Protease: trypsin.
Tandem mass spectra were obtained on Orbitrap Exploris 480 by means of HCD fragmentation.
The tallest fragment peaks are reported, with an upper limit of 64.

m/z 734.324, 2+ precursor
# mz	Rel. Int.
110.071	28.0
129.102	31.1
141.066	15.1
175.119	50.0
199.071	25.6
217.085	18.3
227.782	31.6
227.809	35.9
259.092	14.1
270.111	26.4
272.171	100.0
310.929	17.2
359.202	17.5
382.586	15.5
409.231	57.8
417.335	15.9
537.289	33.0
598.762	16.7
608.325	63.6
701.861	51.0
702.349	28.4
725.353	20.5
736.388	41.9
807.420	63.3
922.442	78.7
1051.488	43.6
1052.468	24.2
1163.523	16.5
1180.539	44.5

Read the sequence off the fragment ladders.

The neutral mass is 1466.633 Da for the 2+ precursor at m/z 734.324.

For the y series, read from the C-terminus and start from water plus a proton (19.018):
y1 175.119: +156.101 = R
y2 272.171: +97.052 = P
y3 409.231: +137.060 = H
y4 537.289: +128.058 = Q
y5 608.325: +71.036 = A
y6 736.388: +128.063 = Q
y7 807.420: +71.032 = A
y8 922.442: +115.022 = D
y9 1051.488: +129.046 = E
y10 1180.539: +129.051 = E
Delta mass, final y ion to intact peptide (MH+): 287.10 = residues not identified by this step

So far the sequence reads [287.10]EEDAQAQHPR, with masses in place of the unread parts.

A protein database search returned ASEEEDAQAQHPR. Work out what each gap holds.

- ASE: calculated 287.112, observed 287.10
The peptide's calculated mass is 1466.639 Da.

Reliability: confident
Identified fragments: 175.119 (y1); 272.171 (y2); 409.231 (y3); 537.289 (y4); 608.325 (y5); 736.388 (y6); 807.420 (y7); 922.442 (y8); 1051.488 (y9); 1180.539 (y10); 1163.523 (y10-NH3); 141.066 (b2-H2O); 270.111 (b3-H2O); 259.092 (int EE); 110.071 (imm H)